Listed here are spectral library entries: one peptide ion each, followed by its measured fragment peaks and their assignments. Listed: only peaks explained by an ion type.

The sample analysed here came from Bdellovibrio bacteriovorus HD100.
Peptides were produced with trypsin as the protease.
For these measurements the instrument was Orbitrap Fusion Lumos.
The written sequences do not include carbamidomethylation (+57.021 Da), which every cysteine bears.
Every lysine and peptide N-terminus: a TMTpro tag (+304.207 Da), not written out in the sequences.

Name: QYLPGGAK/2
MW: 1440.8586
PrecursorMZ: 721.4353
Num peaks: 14
305.2139 223 intact tag
405.2780 70 a1
433.2724 331 b1
451.3193 372 y1
522.3533 30 y2
568.3412 76 a2
579.3784 51 y3
596.3361 426 b2
636.3997 64 y4
681.4254 102 a3
709.4191 485 b3
733.4521 999 y5
846.5361 126 y6
1009.6005 85 y7
Posterior probability: 0.99

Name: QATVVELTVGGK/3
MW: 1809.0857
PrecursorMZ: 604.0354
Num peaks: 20
201.1229 48 int(TV)
215.1389 51 int(LT)
229.1176 97 int(VE)
305.2138 91 intact tag
433.2717 74 b1
451.3193 226 y1
504.3103 97 b2
508.3412 288 y2
565.3625 999 y3
587.3467 185 b3-H2O
664.4310 231 y4
676.4317 44 a4
686.4141 107 b4-H2O
704.4251 845 b4
765.4767 139 y5
803.4938 394 b5
904.5379 22 a6
932.5360 464 b6
1045.6229 22 b7
1128.6504 88 b8-H2O
Posterior probability: 0.99

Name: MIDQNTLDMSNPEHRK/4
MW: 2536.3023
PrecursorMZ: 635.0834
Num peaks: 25
229.1182 73 int(ID)
244.0926 53 int(DQ)
305.2144 87 intact tag
372.7427 107 y3++
408.2593 86 a1
436.2546 616 b1
451.3207 157 y1
477.2785 65 y5-NH3++
485.7912 261 y5++
542.8118 93 y6++
549.3389 478 b2
586.3288 315 y7++
651.8481 419 y8++
664.3660 599 b3
700.8510 100 y9-NH3++
709.3618 999 y9++
765.9033 420 y10++
792.4239 363 b4
816.4281 162 y11++
864.9402 72 y12-NH3++
873.4504 107 y12++
906.4677 138 b5
970.5730 56 y5
989.5065 51 b6-H2O
1007.5190 44 b6
Posterior probability: 0.99